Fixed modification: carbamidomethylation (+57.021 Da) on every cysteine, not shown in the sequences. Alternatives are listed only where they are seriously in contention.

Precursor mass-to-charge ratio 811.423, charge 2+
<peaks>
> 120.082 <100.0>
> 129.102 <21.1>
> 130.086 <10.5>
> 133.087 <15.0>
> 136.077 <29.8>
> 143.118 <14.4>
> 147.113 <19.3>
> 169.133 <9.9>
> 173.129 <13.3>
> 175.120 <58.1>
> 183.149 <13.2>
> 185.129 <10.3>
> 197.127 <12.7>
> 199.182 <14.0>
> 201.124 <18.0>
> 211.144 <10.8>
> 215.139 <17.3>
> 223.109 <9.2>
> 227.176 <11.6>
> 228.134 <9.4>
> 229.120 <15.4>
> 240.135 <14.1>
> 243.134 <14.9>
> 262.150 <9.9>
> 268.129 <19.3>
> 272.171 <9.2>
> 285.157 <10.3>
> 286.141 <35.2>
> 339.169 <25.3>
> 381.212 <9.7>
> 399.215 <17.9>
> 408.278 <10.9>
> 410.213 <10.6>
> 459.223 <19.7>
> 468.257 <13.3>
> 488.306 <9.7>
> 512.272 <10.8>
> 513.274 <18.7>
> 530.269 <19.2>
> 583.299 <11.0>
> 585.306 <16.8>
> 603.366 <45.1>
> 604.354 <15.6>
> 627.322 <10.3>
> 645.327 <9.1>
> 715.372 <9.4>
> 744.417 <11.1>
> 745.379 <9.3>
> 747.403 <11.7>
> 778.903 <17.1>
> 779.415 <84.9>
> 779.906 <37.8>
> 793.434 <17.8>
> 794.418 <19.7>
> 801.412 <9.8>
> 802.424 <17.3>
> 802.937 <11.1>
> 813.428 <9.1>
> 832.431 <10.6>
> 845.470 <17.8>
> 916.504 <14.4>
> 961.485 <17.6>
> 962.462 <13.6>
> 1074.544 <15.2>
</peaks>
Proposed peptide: (+27.99)-TIFSALENDPLFAR, 0.30; alternatively TIFS(+27.99)ALENDPLFAR, 0.05
Positional isomers that this scan does not fully resolve.
Peaks accounted for, assuming the first:
120.082  immonium F
175.120  y1
215.139  a2
243.134  b2
459.223  b4-H2O
530.269  b5-H2O
603.366  y5
802.424  precursor-H2O++
832.431  y7
961.485  y8
1074.544  y9

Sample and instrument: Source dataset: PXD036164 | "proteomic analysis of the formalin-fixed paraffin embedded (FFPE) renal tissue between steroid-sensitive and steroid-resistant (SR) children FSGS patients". Derived from Homo sapiens. Recorded for this sample: material: kidney biopsy, formalin-fixed paraffin-embedded; clinical group: focal segmental glomerulosclerosis (children). Cleaved with trypsin. Data were collected with HCD fragmentation on Q Exactive HF.